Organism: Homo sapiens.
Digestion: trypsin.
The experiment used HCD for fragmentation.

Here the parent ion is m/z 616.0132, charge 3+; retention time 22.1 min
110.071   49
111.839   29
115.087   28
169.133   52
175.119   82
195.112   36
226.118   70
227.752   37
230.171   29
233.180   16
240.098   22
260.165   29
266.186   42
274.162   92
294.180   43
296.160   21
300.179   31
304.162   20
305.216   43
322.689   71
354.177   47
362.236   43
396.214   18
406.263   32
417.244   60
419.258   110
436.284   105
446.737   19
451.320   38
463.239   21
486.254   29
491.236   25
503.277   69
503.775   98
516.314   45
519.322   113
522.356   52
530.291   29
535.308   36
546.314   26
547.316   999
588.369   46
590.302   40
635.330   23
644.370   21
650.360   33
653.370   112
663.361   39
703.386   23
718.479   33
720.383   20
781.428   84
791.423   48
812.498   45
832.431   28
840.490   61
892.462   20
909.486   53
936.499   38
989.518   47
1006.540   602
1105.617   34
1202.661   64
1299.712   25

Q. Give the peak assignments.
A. 175.12 -> y1 +R | 304.16 -> y2 +E | 417.24 -> y3 +L | 516.31 -> y4 +V | 653.37 -> y5 +H | 781.43 -> y6 +Q | 909.49 -> y7 +Q | 1006.54 -> y8 +P | 503.78 -> y8(2+) | 1105.62 -> y9 +V | 1202.66 -> y10 +P | 1299.71 -> y11 +P | 650.36 -> y11(2+) | 362.24 -> b1 +[TMTpro]-G | 419.26 -> b2 +G | 547.32 -> b3 +Q | 644.37 -> b4 +P | 840.49 -> b6 +PV | 892.46 -> y7-NH3 | 446.74 -> y7-NH3(2+) | 989.52 -> y8-NH3 | 530.29 -> b3-NH3 | 519.32 -> a3 | 812.50 -> a6 | 195.11 -> internal PP | 226.12 -> internal QP | 294.18 -> internal PPV | 354.18 -> internal PQQ | 491.24 -> internal PQQH | 590.30 -> internal PQQHV | 703.39 -> internal PQQHVL | 110.07 -> imm. H | 305.22 -> cleaved tag

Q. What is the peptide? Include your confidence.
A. [TMTpro]-GGQPPVPQQHVLER 99%

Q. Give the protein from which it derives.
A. Zinc finger CCCH domain-containing protein 3 (ZC3H3, Q8IXZ2), residues 100 to 113.

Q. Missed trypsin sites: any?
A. Missed cleavages: none.

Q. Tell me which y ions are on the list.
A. y1, y2, y3, y4, y5, y6, y7, y8, y9, y10 and y11.